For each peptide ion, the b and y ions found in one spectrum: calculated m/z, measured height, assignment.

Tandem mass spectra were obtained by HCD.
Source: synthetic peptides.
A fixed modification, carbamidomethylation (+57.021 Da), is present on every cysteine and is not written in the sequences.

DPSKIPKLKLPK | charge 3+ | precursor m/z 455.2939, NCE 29
m/z 147.11, Int. 54.2 y1
m/z 213.09, Int. 25.0 b2
m/z 244.17, Int. 37.5 y2
m/z 299.72, Int. 16.7 y5++
m/z 300.12, Int. 8.3 b3
m/z 357.25, Int. 12.5 y3
m/z 383.73, Int. 4.2 b7++
m/z 412.29, Int. 41.7 y7++
m/z 428.21, Int. 12.5 b4
m/z 468.83, Int. 20.8 y8++
m/z 485.34, Int. 16.7 y4
m/z 532.88, Int. 20.8 y9++
m/z 541.30, Int. 20.8 b5
m/z 560.86, Int. 16.7 b10++
m/z 576.40, Int. 100.0 y10++
m/z 598.43, Int. 29.2 y5
m/z 624.92, Int. 25.0 y11++
m/z 638.35, Int. 4.2 b6
m/z 726.52, Int. 4.2 y6
m/z 823.58, Int. 33.3 y7

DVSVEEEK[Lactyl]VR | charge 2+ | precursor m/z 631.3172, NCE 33
m/z 175.12, Int. 100.0 y1
m/z 215.10, Int. 33.7 b2
m/z 274.19, Int. 10.1 y2
m/z 302.13, Int. 18.8 b3
m/z 474.30, Int. 10.9 y3
m/z 603.35, Int. 17.0 y4
m/z 732.39, Int. 41.2 y5
m/z 861.43, Int. 98.3 y6
m/z 960.50, Int. 38.1 y7
m/z 1047.53, Int. 79.3 y8

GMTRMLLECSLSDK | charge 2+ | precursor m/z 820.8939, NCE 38
m/z 147.11, Int. 85.0 y1
m/z 189.07, Int. 11.0 b2
m/z 262.14, Int. 66.0 y2
m/z 349.17, Int. 100.0 y3
m/z 446.22, Int. 19.0 b4
m/z 462.26, Int. 13.0 y4
m/z 549.29, Int. 27.0 y5
m/z 577.26, Int. 10.0 b5
m/z 690.34, Int. 31.0 b6
m/z 709.32, Int. 19.0 y6
m/z 803.43, Int. 53.0 b7
m/z 932.47, Int. 73.0 b8
m/z 951.45, Int. 13.0 y8
m/z 1064.53, Int. 13.0 y9
m/z 1092.50, Int. 17.0 b9
m/z 1179.53, Int. 65.0 b10
m/z 1292.62, Int. 17.0 b11
m/z 1351.67, Int. 32.0 y11
m/z 1494.67, Int. 24.0 b13

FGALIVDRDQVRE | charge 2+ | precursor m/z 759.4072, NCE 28
m/z 148.06, Int. 7.0 y1
m/z 205.10, Int. 10.0 b2
m/z 276.13, Int. 33.0 b3
m/z 304.16, Int. 7.0 y2
m/z 389.22, Int. 27.0 b4
m/z 401.71, Int. 100.0 y6++
m/z 403.23, Int. 5.0 y3
m/z 502.30, Int. 14.0 b5
m/z 508.76, Int. 4.0 y8++
m/z 531.29, Int. 89.0 y4
m/z 558.30, Int. 4.0 b10++
m/z 565.30, Int. 7.0 y9++
m/z 601.37, Int. 4.0 b6
m/z 607.83, Int. 3.0 b11++
m/z 621.84, Int. 4.0 y10++
m/z 646.32, Int. 8.0 y5
m/z 657.36, Int. 7.0 y11++
m/z 685.88, Int. 72.0 b12++
m/z 716.40, Int. 22.0 b7
m/z 802.42, Int. 36.0 y6
m/z 872.50, Int. 6.0 b8
m/z 987.53, Int. 64.0 b9
m/z 1115.58, Int. 4.0 b10
m/z 1129.60, Int. 11.0 y9
m/z 1214.65, Int. 7.0 b11
m/z 1242.68, Int. 8.0 y10